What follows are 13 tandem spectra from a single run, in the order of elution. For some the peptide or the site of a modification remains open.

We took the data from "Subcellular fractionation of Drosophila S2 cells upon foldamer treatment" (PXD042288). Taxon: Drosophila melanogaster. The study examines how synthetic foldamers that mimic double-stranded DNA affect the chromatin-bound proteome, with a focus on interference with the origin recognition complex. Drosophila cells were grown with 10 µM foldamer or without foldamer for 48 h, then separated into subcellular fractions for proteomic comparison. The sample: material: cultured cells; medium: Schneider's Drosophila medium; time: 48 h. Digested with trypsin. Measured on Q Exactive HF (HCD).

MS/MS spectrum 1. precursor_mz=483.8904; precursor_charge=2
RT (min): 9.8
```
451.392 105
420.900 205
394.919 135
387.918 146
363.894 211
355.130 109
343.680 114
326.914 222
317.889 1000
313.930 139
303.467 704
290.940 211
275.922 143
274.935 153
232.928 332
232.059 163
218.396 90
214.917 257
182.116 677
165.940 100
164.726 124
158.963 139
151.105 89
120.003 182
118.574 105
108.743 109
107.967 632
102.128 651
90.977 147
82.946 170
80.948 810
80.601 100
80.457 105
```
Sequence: no confident match

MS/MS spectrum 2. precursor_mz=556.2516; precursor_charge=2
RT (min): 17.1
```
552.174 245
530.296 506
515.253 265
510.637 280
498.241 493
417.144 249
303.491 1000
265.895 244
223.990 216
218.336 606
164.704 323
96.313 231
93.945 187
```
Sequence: EM(+15.99)THVGEHR
Est. probability: 45%
Fragment assignments:
- y4, 498.241

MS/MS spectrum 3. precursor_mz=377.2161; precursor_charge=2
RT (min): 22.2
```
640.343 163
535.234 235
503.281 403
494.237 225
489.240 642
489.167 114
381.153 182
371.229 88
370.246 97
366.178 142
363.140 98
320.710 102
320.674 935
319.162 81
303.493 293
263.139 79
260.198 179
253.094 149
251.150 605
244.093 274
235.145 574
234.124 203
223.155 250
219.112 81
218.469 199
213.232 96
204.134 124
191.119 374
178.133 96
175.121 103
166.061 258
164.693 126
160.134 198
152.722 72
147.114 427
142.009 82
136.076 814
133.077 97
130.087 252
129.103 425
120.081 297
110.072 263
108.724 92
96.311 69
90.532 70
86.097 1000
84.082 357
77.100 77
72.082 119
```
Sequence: not identified

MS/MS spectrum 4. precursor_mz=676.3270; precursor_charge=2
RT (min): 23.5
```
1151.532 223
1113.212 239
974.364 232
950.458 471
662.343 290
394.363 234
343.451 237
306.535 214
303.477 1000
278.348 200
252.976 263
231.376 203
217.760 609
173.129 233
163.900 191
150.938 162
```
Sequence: LSGGSGSGSSGSLNGK
Est. probability: 60%
Fragment assignments:
- y11, 950.458
- y7, 662.343
- a2, 173.129
- y14, 1151.532

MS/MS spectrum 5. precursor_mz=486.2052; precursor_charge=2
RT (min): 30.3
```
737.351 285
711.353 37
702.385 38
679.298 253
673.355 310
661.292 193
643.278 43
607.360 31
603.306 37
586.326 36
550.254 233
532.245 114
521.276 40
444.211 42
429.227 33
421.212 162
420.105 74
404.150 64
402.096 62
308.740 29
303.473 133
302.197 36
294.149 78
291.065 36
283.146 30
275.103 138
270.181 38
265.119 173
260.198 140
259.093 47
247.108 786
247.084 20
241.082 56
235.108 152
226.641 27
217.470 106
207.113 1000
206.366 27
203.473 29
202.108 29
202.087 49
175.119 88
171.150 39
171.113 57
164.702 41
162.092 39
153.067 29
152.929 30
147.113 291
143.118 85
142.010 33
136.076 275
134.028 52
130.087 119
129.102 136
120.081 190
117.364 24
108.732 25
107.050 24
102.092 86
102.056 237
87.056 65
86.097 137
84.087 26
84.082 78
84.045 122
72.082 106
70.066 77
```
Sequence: EYEEC[+58.0055]IK
Est. probability: 90%
Protein match: Stress-induced-phosphoprotein 1 (Stip1, Q9VPN5)
Organism: Drosophila melanogaster
Fragment assignments:
- y1, 147.113
- immonium Y, 136.076
- y5, 679.298
- a1, 102.056
- y4, 550.254
- y5-H2O, 661.292
- a2, 265.119
- y3, 421.212
- y2, 260.198
- b2-H2O, 275.103
- immonium L/I, 86.097
- y1-H2O, 129.102
- immonium E-H2O, 84.045
- y1-NH3, 130.087
- y4-H2O, 532.245
- immonium K-NH3, 84.082
- internal EEC[+58.0055], 420.105
- b3-H2O, 404.150
- internal EEC[+58.0055]-H2O, 402.096

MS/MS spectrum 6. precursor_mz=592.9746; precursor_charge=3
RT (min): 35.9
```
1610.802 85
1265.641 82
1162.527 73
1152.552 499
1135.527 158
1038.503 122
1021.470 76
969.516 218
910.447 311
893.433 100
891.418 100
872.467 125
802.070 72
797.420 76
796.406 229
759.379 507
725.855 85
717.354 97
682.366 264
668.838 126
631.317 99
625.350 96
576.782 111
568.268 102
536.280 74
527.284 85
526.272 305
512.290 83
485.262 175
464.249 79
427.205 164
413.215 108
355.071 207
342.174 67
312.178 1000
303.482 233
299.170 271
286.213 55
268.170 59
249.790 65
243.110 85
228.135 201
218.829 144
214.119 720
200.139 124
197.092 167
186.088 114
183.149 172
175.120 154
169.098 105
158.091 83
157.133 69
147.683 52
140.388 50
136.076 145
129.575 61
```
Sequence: unassigned

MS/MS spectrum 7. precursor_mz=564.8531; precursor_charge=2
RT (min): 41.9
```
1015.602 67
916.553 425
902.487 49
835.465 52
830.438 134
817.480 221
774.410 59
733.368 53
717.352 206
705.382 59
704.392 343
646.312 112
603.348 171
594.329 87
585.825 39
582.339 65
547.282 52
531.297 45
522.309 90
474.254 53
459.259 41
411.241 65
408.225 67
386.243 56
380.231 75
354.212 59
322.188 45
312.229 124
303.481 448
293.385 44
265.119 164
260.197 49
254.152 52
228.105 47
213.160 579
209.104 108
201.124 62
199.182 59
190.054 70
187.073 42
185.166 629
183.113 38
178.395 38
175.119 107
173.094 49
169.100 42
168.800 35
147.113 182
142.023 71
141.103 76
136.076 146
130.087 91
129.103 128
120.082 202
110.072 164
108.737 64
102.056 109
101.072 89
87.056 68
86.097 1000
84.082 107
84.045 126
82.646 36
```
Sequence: IVVLTGQSLAK
Est. probability: 95%
Monoisotopic mass: 1127.6914 Da
Bond coverage: 5 of 10
Protein match: E3 ubiquitin-protein ligase Nedd-4 (Nedd4, Q9VVI3)
Organism: Drosophila melanogaster
Residues whose order the peaks leave open: I1-V2, G6-A10
Fragment assignments:
- immonium L/I, 86.097
- a2, 185.166
- b2, 213.160
- y9, 916.553
- y7, 704.392
- y8, 817.480
- y1, 147.113
- y6, 603.348
- y1-H2O, 129.103
- immonium Q-NH3, 84.045
- b3, 312.229
- immonium K-NH3, 84.082
- y1-NH3, 130.087
- immonium Q, 101.072
- y2-NH3, 201.124

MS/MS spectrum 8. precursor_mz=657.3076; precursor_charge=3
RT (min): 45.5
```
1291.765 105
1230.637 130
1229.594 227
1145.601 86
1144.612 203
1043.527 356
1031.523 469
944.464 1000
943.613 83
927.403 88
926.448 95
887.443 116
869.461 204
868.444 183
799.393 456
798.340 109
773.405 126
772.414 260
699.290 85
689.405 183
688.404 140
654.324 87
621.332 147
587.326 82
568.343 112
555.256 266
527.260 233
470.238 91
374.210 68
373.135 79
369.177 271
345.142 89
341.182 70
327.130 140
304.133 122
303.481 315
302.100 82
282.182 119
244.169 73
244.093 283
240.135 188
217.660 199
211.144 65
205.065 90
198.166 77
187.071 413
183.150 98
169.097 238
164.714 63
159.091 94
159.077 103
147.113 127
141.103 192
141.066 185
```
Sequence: unassigned

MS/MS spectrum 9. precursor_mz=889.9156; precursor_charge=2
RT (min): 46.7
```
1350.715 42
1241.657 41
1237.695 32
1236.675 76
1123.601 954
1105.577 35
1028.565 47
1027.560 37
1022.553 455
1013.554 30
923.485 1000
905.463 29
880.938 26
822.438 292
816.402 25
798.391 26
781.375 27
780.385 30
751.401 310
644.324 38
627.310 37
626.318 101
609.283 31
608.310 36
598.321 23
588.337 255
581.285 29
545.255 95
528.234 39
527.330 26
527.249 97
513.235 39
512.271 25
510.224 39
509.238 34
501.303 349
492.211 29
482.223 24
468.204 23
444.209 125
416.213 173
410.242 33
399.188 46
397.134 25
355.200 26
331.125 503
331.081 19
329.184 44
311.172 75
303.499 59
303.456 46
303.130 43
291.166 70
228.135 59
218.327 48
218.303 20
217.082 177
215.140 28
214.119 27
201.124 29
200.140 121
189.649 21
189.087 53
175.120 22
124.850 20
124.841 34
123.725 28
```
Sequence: none found

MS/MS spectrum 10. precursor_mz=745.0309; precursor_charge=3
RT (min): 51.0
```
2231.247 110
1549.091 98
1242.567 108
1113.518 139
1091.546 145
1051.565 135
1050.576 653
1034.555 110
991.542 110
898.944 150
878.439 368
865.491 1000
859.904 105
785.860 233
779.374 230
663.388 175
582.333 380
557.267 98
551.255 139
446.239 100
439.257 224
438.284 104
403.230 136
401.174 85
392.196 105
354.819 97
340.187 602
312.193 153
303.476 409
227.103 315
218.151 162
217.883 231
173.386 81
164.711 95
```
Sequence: unassigned

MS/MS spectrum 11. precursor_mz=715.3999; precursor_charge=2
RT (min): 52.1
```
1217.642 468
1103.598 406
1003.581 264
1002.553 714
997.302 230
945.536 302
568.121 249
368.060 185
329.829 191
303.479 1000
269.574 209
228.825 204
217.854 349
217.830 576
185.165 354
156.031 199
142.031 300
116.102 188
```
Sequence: VLNTGLDTLEGIGK
Est. probability: 90%
Monoisotopic mass: 1428.7824 Da
Bond coverage: 4 of 13
Protein match: FI01459p (Fam114A, Q9VF39)
Organism: Drosophila melanogaster
Residues whose order the peaks leave open: V1-L2, L6-K14
Fragment assignments:
- y10, 1002.553
- y12, 1217.642
- y11, 1103.598
- a2, 185.165
- y9, 945.536

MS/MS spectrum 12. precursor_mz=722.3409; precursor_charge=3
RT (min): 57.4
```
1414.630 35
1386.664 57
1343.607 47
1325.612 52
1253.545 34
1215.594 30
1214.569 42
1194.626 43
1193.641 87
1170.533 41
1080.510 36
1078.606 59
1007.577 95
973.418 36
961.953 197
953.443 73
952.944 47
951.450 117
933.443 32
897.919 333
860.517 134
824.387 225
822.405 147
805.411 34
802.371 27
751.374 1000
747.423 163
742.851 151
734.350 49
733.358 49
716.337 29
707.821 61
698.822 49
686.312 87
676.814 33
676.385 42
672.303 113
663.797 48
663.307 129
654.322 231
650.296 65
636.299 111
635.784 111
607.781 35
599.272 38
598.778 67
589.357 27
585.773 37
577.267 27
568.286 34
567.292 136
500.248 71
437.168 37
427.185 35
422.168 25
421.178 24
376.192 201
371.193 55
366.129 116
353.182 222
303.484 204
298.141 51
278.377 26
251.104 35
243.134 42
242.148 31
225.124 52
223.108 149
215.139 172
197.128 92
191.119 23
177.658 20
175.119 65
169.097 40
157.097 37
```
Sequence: ELQQAEAAASSKKQNEDGFN
Est. probability: 25%
Fragment assignments:
- y17^2, 897.919
- b8-NH3, 824.387
- b3-H2O, 353.182
- y18^2, 961.953
- a2, 215.139
- y18-NH3^2, 953.443
- internal KQNE, 500.248
- b3, 371.193
- b2-H2O, 225.124
- y18-H2O^2, 952.944
- b2, 243.134
- p-H2O^3, 716.337
Further peaks fit a co-eluting peptide: SYDAFLASESLIK, 2+, precursor 722.37. Ions: b2 251.104, b3 366.129, b4 437.168, y5 589.357, y6 676.385, y7 747.423, y9 1007.577, y11 1193.641

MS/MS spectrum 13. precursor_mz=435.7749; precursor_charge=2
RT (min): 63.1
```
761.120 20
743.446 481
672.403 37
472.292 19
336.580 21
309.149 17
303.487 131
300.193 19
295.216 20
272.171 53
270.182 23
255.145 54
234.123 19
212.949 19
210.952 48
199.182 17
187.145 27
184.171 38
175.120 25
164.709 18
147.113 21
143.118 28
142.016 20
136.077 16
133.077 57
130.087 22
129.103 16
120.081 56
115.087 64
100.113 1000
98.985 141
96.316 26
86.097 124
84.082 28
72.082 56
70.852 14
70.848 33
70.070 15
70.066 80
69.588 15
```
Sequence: none found